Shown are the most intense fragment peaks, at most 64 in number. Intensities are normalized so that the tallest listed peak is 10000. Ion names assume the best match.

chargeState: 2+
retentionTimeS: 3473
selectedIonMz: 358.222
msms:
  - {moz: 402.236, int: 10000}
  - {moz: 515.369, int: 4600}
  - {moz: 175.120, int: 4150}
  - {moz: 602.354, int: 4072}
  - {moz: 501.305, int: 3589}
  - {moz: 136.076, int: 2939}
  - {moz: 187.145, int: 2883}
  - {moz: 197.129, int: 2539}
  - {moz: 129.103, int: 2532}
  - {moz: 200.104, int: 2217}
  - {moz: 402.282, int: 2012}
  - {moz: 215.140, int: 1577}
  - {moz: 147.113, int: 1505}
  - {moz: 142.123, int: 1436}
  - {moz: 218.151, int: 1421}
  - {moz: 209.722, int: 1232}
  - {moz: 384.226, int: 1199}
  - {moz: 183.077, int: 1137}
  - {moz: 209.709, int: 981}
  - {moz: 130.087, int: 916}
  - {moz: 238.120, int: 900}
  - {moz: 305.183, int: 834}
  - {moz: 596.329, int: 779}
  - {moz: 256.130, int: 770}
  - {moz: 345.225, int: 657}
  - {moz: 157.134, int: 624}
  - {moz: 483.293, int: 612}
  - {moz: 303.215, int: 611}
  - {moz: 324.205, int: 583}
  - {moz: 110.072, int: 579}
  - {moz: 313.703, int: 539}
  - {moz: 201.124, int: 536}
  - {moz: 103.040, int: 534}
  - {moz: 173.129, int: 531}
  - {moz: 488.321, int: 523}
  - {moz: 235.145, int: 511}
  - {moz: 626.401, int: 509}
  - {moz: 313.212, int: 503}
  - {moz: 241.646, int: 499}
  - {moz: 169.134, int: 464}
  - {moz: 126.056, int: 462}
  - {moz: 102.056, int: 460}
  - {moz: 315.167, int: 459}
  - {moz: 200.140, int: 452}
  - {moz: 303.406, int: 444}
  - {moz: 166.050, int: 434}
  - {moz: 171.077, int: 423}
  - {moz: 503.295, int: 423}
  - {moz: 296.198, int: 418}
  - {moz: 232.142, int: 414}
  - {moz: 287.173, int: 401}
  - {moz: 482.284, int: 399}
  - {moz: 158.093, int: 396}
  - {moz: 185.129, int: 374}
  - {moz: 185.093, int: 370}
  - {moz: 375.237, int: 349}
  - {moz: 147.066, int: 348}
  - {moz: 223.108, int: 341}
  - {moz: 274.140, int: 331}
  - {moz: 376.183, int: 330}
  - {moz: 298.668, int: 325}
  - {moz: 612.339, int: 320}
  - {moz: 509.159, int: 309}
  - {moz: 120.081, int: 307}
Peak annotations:
mz,ion
147.113,y1
218.151,y2
305.183,y3
402.236,y4
501.305,y5
602.354,y6
215.140,b2
129.103,y1-H2O
130.087,y1-NH3
200.140,y2-H2O
201.124,y2-NH3
287.173,y3-H2O
384.226,y4-H2O
483.293,y5-H2O
197.129,b2-H2O
296.198,b3-H2O
187.145,a2
185.093,internal PS
238.120,internal PSA-H2O
256.130,internal PSA
Candidates, best first:
- ITVPSAK (confidence 99%)
Chemical formula: C32H58N8O10; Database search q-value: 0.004; Precursor neutral mass: 714.429 Da; Order taken from the database: none

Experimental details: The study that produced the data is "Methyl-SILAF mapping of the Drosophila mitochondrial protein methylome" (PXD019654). The sample derives from Drosophila melanogaster. The protease here was trypsin. Acquired with HCD fragmentation.